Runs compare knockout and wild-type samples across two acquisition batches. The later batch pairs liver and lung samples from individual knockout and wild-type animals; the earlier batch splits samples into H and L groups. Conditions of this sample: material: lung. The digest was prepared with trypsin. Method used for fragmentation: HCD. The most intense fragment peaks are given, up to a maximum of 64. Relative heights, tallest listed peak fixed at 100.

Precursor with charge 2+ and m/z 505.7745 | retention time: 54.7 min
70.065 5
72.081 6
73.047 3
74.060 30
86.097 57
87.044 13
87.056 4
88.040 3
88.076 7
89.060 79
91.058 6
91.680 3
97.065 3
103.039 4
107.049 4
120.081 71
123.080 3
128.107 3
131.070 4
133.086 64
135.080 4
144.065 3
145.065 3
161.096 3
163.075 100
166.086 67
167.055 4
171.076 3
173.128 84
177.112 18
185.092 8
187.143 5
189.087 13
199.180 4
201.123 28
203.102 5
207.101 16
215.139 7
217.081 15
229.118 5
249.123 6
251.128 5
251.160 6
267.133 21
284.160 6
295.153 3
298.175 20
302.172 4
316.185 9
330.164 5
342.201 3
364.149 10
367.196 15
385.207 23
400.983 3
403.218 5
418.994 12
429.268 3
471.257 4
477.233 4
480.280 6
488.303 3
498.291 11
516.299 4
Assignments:
imm. T 74.060
imm. L/I 86.097
imm. D 88.040
imm. F 120.081
y1 166.086
a2 173.128
int. TT-H2O 185.092
int. IT-CO 187.143
int. DT-CO 189.087
b2 201.123
int. TT 203.102
int. IT 215.139
int. DT 217.081
int. ID 229.118
y2-H2O 249.123
y2 267.133
b3-H2O 284.160
int. ITT-H2O 298.175
b3 302.172
int. ITT 316.185
int. IDT 330.164
int. IID 342.201
y3-H2O 364.149
b4-H2O 385.207
b4 403.218
int. ITTI 429.268
y4-H2O 477.233
a5 488.303
b5-H2O 498.291
b5 516.299
Best match: SITTIIDTF (0.99)
PTMs: none | Elemental formula: C46H75N9O16 | Precursor mass error: +1.3 ppm | Observed mass: 1009.534 Da